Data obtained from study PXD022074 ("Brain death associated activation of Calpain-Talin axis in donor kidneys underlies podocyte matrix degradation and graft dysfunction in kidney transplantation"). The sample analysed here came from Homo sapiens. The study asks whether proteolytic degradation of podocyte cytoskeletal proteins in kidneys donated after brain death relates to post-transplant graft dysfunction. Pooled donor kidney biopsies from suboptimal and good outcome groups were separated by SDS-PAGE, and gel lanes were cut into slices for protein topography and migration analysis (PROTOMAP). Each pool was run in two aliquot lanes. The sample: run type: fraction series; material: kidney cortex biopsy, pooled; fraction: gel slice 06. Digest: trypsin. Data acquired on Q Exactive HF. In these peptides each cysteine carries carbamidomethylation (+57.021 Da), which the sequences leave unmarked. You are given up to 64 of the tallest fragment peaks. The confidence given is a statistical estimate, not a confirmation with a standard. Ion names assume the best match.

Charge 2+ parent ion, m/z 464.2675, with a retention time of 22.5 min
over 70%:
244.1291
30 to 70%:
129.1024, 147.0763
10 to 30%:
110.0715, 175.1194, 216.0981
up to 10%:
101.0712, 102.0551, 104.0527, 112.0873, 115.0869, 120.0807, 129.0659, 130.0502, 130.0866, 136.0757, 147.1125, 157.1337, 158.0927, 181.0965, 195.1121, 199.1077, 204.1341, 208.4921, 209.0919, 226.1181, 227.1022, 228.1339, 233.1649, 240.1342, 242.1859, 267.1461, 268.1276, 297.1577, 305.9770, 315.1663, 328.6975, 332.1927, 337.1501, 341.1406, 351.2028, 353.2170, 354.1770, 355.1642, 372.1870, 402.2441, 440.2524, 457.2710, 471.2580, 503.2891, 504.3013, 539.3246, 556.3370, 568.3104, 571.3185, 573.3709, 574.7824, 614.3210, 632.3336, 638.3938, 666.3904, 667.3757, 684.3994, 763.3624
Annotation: Imm-Q (101.07); y(1)-H2O (129.07); y(1)-NH3 (130.05); y(1) (147.08); internal SQ (216.10); y(2)-H2O (226.12); y(2)-NH3 (227.10); internal QV (228.13); b(2) (242.19); y(2) (244.13); internal SQV-H2O (297.16); internal SQV (315.17); y(3)-H2O (354.18); y(3)-NH3 (355.16); y(3) (372.19); b(4)-NH3 (440.25); b(4) (457.27); y(4) (471.26); b(5)-NH3 (539.32); b(5) (556.34); b(6)-H2O (666.39); b(6)-NH3 (667.38); b(6) (684.40)
Interpretation: LKSQVQPQ - very strong
Formula: C40H70N12O13
Calculated mass: 926.5185 Da
Mass error: +2.1 ppm
Share of listed intensity explained: 56%
Backbone bonds with an ion: 5 of 7
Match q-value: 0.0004
Source protein: Lambda-crystallin homolog (CRYL1, Q9Y2S2)
Position in protein: 312-319
Organism: Homo sapiens
Measured neutral mass: 926.520 Da